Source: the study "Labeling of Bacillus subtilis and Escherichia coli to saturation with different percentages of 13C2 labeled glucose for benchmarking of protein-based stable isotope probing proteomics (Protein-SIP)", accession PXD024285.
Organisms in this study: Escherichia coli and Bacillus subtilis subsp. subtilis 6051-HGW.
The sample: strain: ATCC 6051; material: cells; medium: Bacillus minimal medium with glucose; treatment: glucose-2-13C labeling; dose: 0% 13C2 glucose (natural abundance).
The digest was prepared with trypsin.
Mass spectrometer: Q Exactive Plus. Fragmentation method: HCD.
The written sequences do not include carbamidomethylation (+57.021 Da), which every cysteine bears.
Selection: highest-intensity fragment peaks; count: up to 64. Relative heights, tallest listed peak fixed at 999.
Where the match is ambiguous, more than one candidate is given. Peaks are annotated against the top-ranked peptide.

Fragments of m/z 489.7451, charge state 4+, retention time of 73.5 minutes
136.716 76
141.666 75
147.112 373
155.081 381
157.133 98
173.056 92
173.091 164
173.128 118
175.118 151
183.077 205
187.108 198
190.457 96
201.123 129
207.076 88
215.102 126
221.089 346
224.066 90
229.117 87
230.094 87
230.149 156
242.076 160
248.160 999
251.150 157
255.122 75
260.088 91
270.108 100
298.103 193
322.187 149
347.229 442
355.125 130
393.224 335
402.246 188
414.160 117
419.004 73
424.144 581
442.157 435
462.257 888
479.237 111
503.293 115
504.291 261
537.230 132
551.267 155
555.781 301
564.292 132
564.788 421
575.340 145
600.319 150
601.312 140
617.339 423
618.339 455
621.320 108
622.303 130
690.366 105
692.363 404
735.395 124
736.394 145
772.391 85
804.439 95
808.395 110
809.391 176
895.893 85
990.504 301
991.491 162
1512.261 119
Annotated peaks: y1 +K 147.112, y2 +T 248.160, y3 +V 347.229, y4 +D 462.257, y5 +L 575.340, y6 +D 690.366, y9 +SVN[+0.9840] 991.491, y10 2+ +H 564.788, y11 2+ +L 621.320, y13 2+ +AA 692.363, y2-H2O 230.149, y10-H2O 2+ 555.781, b2-H2O 183.077, b3-H2O 298.103, b4-H2O 355.125, b5-H2O 442.157, a2 173.091, internal-DG 173.056, internal-SI-CO 173.128, internal-SV 187.108, internal-SI 201.123, internal-VN[+0.9840] 215.102, internal-DL 229.117, internal-DGS-H2O 242.076, internal-LH 251.150, internal-DGS 260.088, internal-ALH 322.187, internal-AALH 393.224
Assignment: EADGSIAALHSVN[+0.9840]DLDVTK (confidence 90%)
Modified residues: deamidation on N13 | Chemical formula: C82H134N22O33 | Monoisotopic mass: 1954.9484 Da | Precursor error: +1.5 ppm | Matched intensity: 55% | Backbone bonds with an ion: 10 of 18 | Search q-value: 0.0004 | Protein: Flagellin (hag, P02968) | Position in protein: 183-201 | Species: Bacillus subtilis | Precursor neutral mass: 1954.951 Da